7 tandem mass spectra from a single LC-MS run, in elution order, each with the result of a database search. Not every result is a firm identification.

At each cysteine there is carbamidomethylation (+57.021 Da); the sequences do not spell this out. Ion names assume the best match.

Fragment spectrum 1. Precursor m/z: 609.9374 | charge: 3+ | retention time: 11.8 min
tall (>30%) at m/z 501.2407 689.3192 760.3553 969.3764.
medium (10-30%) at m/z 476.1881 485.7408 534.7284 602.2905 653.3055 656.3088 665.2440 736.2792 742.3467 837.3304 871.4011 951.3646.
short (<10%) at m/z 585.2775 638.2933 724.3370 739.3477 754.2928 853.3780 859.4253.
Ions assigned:
501.24: y4
602.29: y5 +T
689.32: y6 +S
760.36: y7 +A
859.43: y8 +V
754.29: b7
969.38: b9 +TN
534.73: b10^2+ +V
742.35: y7-H2O
585.28: b6-H3PO4
665.24: b6-H2O
656.31: b7-H3PO4
736.28: b7-H2O
837.33: b8-H2O
871.40: b9-H3PO4
951.36: b9-H2O
476.19: b9-H2O^2+
485.74: b10-H3PO4^2+
Likeliest peptide: RQSS[Phospho]GSATNVASTPDNR
Probability correct: 0.40
Other contenders: RQS[Phospho]SGSATNVASTPDNR (0.40); RQSSGS[Phospho]ATNVASTPDNR (0.10)
Localization is not certain.

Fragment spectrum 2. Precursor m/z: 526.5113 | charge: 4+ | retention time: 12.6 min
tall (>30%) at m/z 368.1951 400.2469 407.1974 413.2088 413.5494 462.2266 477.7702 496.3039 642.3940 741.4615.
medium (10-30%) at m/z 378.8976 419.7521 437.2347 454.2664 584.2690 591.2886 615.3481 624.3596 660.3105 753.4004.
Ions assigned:
642.39: y5
741.46: y6 +V
496.30: b4
624.36: b5 +Q
753.40: b6 +E
368.20: b6-H2O^2+
584.27: b10-H3PO4^2+
Likeliest peptide: RPNKQEESES[Phospho]PVERPLK
Probability correct: 0.75
Other contenders: RPNKQEES[Phospho]ESPVERPLK (0.15)
Localization is not certain.

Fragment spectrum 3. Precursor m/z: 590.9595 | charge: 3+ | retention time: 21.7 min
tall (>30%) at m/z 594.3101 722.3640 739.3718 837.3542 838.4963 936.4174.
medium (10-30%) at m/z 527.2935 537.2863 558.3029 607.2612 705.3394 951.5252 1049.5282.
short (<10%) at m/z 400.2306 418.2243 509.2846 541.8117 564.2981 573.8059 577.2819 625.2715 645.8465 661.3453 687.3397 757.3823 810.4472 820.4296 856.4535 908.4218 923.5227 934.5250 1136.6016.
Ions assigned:
400.23: y3 +QPR
537.29: y4 +H
594.31: y5 +G
722.36: y6 +Q
418.22: y7^2+ +I
934.53: y8 +V
1049.53: y9 +D
573.81: y10^2+ +P
625.27: b5
837.35: b7 +PD
936.42: b8 +V
577.28: y5-NH3
705.34: y6-NH3
527.29: b5-H3PO4
607.26: b5-H2O
739.37: b7-H3PO4
951.53: b9-H3PO4
1136.60: b11-H3PO4
908.42: a8
558.30: precursor-H3PO4^3+
Likeliest peptide: RLS[Phospho]TSPDVIQGHQPR
Probability correct: 0.50
Other contenders: RLSTS[Phospho]PDVIQGHQPR (0.35); RLST[Phospho]SPDVIQGHQPR (0.10)
Localization is not certain.

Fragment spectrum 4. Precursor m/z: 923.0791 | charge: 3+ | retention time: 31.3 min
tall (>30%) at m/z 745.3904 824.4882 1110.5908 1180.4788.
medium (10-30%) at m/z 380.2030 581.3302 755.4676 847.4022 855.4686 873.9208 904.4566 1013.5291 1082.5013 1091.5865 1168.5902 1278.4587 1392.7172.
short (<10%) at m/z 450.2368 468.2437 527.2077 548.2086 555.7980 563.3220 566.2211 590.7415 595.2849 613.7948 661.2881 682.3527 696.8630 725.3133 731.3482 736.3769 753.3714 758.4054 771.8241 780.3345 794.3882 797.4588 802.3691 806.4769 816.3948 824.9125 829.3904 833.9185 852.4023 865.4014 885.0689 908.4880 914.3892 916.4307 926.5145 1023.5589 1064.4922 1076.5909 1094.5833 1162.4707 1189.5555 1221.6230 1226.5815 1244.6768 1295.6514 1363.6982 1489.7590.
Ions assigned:
758.41: y7
855.47: y8 +P
926.51: y9 +A
1013.53: y10 +S
1110.59: y11 +P
555.80: y11^2+
1295.65: y13 +GQ
1392.72: y14 +P
696.86: y14^2+
1489.76: y15 +P
745.39: y15^2+
1168.59: y23^2+
1278.46: b11
908.49: y9-H2O
1221.62: y12-NH3
736.38: y15-H2O^2+
1180.48: b11-H3PO4
590.74: b11-H3PO4^2+
780.33: b15-H3PO4^2+
Likeliest peptide: S[Phospho]PS[Phospho]PPTQHTGQPPGQPSAPSQLSAPR
Probability correct: 0.85
Other contenders: another sequence or form (0.15)
Explained intensity: 54%
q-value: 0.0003

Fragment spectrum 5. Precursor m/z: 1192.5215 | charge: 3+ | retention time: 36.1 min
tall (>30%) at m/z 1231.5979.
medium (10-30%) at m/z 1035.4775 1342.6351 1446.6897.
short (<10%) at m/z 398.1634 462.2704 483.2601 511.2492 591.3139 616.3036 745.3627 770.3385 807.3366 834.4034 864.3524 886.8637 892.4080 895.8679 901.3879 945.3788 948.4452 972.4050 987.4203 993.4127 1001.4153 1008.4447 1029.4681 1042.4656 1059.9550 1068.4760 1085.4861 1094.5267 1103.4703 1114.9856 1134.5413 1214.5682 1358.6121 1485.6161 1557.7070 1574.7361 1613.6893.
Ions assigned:
462.27: y4
591.31: y5 +E
834.40: y7 +NE
948.45: y8 +N
1035.48: y9 +S
1134.54: y10 +V
1231.60: y11 +P
616.30: y11^2+
1446.69: y13 +SQ
1574.74: y14 +Q
398.16: b4
511.25: b5 +I
745.36: b7 +PH
1485.62: b13
1613.69: b14 +Q
807.34: b14^2+
1001.42: b17^2+ +DCL
1214.57: y11-NH3
1342.64: y12-NH3
1557.71: y14-NH3
1029.47: b10-H3PO4
895.87: b16-H3PO4^2+
1059.96: b19-H3PO4^2+
Likeliest peptide: PNEGIPHS[Phospho]SQTQEQDCLQSQPVSNNEEMAIK
Probability correct: 0.45
Other contenders: PNEGIPHSS[Phospho]QTQEQDCLQSQPVSNNEEMAIK (0.35); PNEGIPHSSQT[Phospho]QEQDCLQSQPVSNNEEMAIK (0.15)
Localization is not certain.

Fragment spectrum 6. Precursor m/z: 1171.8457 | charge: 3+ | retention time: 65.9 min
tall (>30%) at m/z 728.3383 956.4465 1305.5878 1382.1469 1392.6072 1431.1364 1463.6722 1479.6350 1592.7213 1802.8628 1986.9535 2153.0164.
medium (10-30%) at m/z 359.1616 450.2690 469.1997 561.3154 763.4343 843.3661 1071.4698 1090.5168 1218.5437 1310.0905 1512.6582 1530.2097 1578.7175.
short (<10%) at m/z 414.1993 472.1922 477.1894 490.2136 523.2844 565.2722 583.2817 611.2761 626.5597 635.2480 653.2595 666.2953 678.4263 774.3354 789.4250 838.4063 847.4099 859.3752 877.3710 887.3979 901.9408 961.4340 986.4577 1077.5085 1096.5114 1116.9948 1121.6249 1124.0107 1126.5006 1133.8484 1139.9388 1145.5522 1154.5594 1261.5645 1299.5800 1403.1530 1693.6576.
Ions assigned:
565.27: y4
728.34: y5 +Y
843.37: y6 +D
956.45: y7 +L
1071.47: y8 +D
1218.54: y9 +F
1305.59: y10 +S
1392.61: y11 +S
1479.64: y12 +S
1592.72: y13 +L
1802.86: y15 +PL
901.94: y15^2+
1986.95: y17 +PS
1431.14: y25^2+
1512.66: y26^2+ +Y
359.16: b4
653.26: b6 +MY
2153.02: y19-H3PO4
1116.99: y19-H2O^2+
1145.55: y20-H3PO4^2+
1382.15: y25-H3PO4^2+
1463.67: y26-H3PO4^2+
472.19: b5-H2O
635.25: b6-H2O
1693.66: b16-H2O
Likeliest peptide: SAAEMYGSVTEHPS[Phospho]PSPLLSSSFDLDYDFQR
Probability correct: 0.95
Explained intensity: 76%

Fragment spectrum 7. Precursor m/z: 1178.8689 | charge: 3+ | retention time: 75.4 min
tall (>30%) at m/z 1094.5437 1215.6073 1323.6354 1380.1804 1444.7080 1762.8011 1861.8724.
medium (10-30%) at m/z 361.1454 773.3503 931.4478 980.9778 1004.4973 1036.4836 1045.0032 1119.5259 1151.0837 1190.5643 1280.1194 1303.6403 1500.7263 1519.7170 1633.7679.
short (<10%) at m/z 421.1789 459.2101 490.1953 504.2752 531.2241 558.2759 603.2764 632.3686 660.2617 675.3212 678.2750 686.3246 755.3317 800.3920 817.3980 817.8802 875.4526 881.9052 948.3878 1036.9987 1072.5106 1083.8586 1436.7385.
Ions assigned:
504.28: y4
632.37: y5 +K
875.45: y7 +QD
1004.50: y8 +E
1119.53: y9 +D
1190.56: y10 +A
1303.64: y11 +L
1519.72: y13 +SE
1633.77: y14 +N
1762.80: y15 +E
881.91: y15^2+
1861.87: y16 +V
931.45: y16^2+
980.98: y17^2+ +V
1045.00: y18^2+ +Q
1094.54: y19^2+ +V
1151.08: y20^2+ +L
1215.61: y21^2+ +E
1280.12: y22^2+ +E
1323.64: y23^2+ +S
1380.18: y24^2+ +L
1444.71: y25^2+ +E
1036.48: y18-NH3^2+
678.28: b6-H3PO4
459.21: internal ELSE
Likeliest peptide: STS[Phospho]YQELSEELVQVVENSELADEQDKETVR
Probability correct: 0.60
Other contenders: ST[Phospho]SYQELSEELVQVVENSELADEQDKETVR (0.30); S[Phospho]TSYQELSEELVQVVENSELADEQDKETVR (0.05)
Localization is not certain.

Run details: The sample derives from Homo sapiens. This study builds and validates an enrichment method, Response Marker Enrichment Analysis, for inferring the effects of drugs on cancer cells from proteomics data. In this phosphoproteomics set, three acute myeloid leukaemia cell lines (P31/FUJ, MV4-11, HL-60) were treated with cytarabine for 2, 6 or 24 hours or left as controls, in triplicate, to build compound activity marker signatures. Sample details: strain: P31/FUJ; material: acute myeloid leukaemia cell line cells; health: acute myeloid leukaemia; treatment: cytarabine; dose: 2 µM; time: 24 h; extract: phosphopeptide enrichment (TiO2). The proteins had been digested by trypsin. Instrument = Q Exactive.